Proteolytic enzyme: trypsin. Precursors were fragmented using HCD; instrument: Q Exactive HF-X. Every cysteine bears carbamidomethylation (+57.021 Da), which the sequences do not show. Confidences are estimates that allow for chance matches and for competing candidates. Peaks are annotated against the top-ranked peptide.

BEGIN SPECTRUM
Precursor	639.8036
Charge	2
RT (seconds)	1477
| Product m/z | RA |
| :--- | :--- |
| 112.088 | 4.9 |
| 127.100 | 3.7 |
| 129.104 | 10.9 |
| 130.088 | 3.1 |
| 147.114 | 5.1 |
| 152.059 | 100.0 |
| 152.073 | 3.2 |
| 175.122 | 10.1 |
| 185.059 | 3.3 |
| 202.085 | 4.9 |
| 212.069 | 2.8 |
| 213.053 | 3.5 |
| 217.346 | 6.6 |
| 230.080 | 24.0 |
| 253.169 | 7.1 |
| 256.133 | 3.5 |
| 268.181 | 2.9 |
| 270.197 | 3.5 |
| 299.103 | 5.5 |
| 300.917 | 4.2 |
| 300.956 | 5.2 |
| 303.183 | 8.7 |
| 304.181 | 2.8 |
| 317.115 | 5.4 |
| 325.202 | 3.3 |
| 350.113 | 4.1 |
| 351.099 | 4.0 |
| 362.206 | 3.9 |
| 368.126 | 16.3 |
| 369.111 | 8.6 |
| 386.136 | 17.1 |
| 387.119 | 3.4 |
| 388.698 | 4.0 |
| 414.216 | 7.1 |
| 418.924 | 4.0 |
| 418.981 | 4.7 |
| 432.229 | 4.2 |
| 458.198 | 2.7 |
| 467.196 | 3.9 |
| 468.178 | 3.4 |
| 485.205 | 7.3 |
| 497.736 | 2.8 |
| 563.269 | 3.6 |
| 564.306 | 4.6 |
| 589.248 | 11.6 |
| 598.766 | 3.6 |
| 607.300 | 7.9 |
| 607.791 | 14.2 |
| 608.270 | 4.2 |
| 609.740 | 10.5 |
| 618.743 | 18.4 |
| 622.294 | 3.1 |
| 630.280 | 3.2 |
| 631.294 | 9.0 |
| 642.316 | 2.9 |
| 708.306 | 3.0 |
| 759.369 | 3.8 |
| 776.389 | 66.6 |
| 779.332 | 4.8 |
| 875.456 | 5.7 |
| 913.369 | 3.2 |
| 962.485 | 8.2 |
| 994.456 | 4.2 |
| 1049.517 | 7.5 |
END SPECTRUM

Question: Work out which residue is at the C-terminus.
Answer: Lysine, K.

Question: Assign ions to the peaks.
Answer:
- y1 +K, 147.114
- y3 +TN, 362.206
- y5 +TT, 564.306
- y7 +PD, 776.389
- y7^2, 388.698
- y8 +V, 875.456
- y9 +S, 962.485
- y10 +S, 1049.517
- b2 +DN, 230.080
- b3 +S, 317.115
- y1-H2O, 129.104
- y1-NH3, 130.088
- y7-NH3, 759.369
- b2-H2O, 212.069
- b2-NH3, 213.053
- b3-H2O, 299.103
- b4-H2O, 386.136
- b4-NH3, 387.119
- b5-H2O, 485.205
- a2, 202.085
- precursor-NH3^2, 631.294
- internal PDTTTN, 630.280

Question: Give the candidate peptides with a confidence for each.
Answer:
1. DNSSVPDTTTNK (very high)

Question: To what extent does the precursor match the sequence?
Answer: The theoretical m/z is 639.7940, which gives an error of +14.9 ppm.

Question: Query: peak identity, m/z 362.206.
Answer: The identity of the m/z 362.206 peak is y3: the last 3 residues (TNK), charge 1+.